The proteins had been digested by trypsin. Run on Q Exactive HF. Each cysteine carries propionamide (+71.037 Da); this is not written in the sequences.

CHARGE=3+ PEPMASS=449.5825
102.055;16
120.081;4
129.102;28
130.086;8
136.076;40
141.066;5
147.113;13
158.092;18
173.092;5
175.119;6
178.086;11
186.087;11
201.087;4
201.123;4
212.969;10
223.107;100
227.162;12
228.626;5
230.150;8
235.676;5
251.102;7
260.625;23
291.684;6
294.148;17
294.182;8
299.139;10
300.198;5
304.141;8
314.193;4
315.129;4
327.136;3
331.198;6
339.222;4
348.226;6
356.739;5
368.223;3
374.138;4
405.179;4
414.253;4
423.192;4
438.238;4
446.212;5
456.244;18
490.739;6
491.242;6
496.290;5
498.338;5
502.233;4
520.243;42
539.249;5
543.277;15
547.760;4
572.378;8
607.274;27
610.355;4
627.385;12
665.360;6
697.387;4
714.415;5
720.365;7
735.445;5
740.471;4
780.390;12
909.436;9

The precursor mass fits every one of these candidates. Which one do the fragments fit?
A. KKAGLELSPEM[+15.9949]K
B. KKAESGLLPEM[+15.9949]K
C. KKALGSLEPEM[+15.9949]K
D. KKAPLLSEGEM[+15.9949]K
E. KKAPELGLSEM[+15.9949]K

A, KKAGLELSPEM[+15.9949]K. Matches (b and y ions) = 14 for A, 8 for B, 8 for C, 4 for D and 4 for E.

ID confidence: very strong, 99%
Explained peaks:
102.055	immonium E
129.102	b2++
130.086	y1-NH3
147.113	y1
228.626	y4-CH4SO++
230.150	y2-CH4SO
260.625	y4++
294.148	y2
304.141	y5++
314.193	b6++
374.138	internal-PEM[+15.9949]
405.179	y3-H2O
414.253	b8++
423.192	y3
456.244	y4-CH4SO
498.338	b5
502.233	y4-H2O
520.243	y4
543.277	y5-CH4SO
607.274	y5
610.355	b6-NH3
627.385	b6
720.365	y6
740.471	b7